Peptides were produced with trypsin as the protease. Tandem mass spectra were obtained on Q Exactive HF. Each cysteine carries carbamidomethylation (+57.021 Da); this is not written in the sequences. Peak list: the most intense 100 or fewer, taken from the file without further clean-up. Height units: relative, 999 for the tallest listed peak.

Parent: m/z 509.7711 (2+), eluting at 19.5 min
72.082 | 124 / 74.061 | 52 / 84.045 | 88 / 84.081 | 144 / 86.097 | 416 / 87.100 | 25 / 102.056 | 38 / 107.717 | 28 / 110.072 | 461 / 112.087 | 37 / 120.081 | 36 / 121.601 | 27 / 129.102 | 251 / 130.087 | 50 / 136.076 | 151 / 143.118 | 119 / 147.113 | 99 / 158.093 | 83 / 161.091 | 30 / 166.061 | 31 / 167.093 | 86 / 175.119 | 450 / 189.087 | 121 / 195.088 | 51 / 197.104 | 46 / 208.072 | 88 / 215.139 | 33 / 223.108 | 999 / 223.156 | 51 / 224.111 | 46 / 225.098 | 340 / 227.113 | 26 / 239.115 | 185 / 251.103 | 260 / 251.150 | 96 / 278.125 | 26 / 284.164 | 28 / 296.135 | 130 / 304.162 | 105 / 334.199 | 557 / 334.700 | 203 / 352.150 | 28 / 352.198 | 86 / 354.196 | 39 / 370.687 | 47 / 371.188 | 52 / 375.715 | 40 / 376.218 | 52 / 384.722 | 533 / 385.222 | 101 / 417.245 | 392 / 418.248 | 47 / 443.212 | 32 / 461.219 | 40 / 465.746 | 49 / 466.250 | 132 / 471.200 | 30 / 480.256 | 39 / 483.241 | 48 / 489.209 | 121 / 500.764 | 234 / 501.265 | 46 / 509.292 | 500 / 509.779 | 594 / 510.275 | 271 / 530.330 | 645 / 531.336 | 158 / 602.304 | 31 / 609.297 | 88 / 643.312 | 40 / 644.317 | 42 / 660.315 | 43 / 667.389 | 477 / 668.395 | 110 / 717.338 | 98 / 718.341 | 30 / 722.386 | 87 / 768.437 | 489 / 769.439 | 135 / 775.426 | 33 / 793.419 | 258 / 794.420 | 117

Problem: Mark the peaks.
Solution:
74.061: Imm-T
84.045: Imm-E-H2O
86.097: Imm-L/I
87.100: Imm-L/I isotope
102.056: Imm-E
110.072: Imm-H
112.087: Imm-R-NH3
136.076: Imm-Y
158.093: y1-NH3
175.119: y1
223.108: a2
223.156: HI-CO internal
224.111: a2 isotope
239.115: TH internal
251.103: b2
251.150: HI internal
304.162: y2
334.199: y5^2
334.700: y5^2 isotope
352.150: b3
352.198: THI internal
375.715: y6-H2O^2
384.722: y6^2
385.222: y6^2 isotope
417.245: y3
418.248: y3 isotope
466.250: y7^2
471.200: b4-H2O
489.209: b4
500.764: p-H2O^2
501.265: p-H2O^2 isotope
530.330: y4
531.336: y4 isotope
667.389: y5
668.395: y5 isotope
768.437: y6
769.439: y6 isotope

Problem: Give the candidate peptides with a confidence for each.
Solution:
1. SYTHIIER - confident, 99%

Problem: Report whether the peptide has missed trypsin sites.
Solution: It has none.

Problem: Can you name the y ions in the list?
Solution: y1, y2, y3, y4, y5, y6 and y7.